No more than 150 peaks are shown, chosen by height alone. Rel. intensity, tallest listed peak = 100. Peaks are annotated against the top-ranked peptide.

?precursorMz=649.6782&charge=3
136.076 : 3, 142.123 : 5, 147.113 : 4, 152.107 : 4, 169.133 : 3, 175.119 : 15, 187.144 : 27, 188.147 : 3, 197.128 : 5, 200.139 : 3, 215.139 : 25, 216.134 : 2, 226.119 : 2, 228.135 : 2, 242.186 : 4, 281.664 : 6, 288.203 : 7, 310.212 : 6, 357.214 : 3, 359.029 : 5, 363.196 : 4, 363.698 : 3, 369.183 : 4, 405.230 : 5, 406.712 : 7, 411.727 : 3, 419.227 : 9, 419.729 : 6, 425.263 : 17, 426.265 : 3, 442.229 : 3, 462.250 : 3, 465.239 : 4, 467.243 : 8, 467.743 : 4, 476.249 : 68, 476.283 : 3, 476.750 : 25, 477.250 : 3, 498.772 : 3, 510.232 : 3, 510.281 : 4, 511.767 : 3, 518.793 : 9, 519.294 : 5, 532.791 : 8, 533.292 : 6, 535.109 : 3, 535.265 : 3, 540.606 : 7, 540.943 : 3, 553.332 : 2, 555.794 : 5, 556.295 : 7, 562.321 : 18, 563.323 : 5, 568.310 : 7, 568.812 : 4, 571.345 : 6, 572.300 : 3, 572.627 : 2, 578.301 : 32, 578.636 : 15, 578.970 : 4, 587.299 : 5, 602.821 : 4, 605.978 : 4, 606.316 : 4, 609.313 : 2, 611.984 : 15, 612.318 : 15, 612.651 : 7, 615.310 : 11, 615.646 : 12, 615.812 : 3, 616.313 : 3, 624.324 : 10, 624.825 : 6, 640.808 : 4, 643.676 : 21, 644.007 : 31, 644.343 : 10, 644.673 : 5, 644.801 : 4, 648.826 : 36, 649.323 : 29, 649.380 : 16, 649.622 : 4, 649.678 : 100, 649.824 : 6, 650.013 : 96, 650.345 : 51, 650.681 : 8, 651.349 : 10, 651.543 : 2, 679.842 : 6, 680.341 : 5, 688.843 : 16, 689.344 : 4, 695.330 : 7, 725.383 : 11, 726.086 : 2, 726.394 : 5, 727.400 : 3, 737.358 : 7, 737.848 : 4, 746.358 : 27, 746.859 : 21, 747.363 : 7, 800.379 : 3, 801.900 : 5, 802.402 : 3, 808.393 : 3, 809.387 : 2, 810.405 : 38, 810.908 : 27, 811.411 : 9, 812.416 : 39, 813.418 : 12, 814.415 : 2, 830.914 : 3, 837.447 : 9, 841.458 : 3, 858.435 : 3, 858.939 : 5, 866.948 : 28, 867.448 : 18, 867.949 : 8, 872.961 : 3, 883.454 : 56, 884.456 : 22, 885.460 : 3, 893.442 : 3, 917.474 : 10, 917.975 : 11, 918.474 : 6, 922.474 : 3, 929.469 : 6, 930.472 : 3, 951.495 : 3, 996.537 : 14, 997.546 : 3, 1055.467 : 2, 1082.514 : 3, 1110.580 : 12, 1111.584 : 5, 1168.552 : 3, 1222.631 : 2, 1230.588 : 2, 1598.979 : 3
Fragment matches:
175.119,y1
288.203,y2
425.263,y3
562.321,y4
281.664,y4++
725.383,y5
363.196,y5++
812.416,y6
406.712,y6++
883.454,y7
442.229,y7++
996.537,y8
498.772,y8++
1110.580,y9
555.794,y9++
624.324,y10++
688.843,y11++
746.358,y12++
810.405,y13++
540.606,y13+++
866.948,y14++
578.301,y14+++
917.474,y15++
611.984,y15+++
215.139,b2
571.345,b5
837.447,b7
419.227,b7++
951.495,b8
476.249,b8++
532.791,b9++
568.310,b10++
679.842,y11-H2O++
737.358,y12-H2O++
737.848,y12-NH3++
801.900,y13-NH3++
858.435,y14-NH3++
197.128,b2-H2O
310.212,b3-H2O
553.332,b5-H2O
467.243,b8-H2O++
602.821,b11-H2O++
187.144,a2
643.676,precursor-H2O+++
644.007,precursor-NH3+++
649.678,precursor+++
200.139,internal NI-CO
228.135,internal NI
242.186,internal IK
357.214,internal IKD
510.232,internal KDEH
136.076,immonium Y
188.147,a2 isotope
363.698,y5++ isotope
419.729,b7++ isotope
426.265,y3 isotope
467.743,b8-H2O++ isotope
476.750,b8++ isotope
477.250,b8++ 2nd isotope
533.292,b9++ isotope
540.943,y13+++ isotope
563.323,y4 isotope
568.812,b10++ isotope
578.636,y14+++ isotope
578.970,y14+++ 2nd isotope
612.318,y15+++ isotope
612.651,y15+++ 2nd isotope
624.825,y10++ isotope
644.343,precursor-NH3+++ isotope
644.673,precursor-NH3+++ 2nd isotope
650.013,precursor+++ isotope
650.345,precursor+++ 2nd isotope
650.681,precursor+++ 3rd isotope
680.341,y11-H2O++ isotope
689.344,y11++ isotope
746.859,y12++ isotope
747.363,y12++ 2nd isotope
802.402,y13-NH3++ isotope
810.908,y13++ isotope
811.411,y13++ 2nd isotope
813.418,y6 isotope
814.415,y6 2nd isotope
858.939,y14-NH3++ isotope
867.448,y14++ isotope
867.949,y14++ 2nd isotope
884.456,y7 isotope
885.460,y7 2nd isotope
917.975,y15++ isotope
918.474,y15++ 2nd isotope
997.546,y8 isotope
1111.584,y9 isotope
Matches:
#1 LTIKDEHNIASYHHIR - confident, 99%
Intensity explained: 80% | Cleavages seen: 15 of 15 | Protein: RNA helicase (Mtr4, Q9Y134) | Position in protein: 631-646 | Taxon: Drosophila melanogaster | Observed mass: 1946.013 Da | Residues whose order the peaks leave open: none

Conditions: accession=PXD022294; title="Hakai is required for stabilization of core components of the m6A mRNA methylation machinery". The material is from Drosophila melanogaster. Experimental condition: strain: S2R+; material: cells; genotype: control knockdown (lacZ dsRNA). Proteolytic enzyme: trypsin. Spectra were acquired by HCD fragmentation; the instrument was Q Exactive Plus.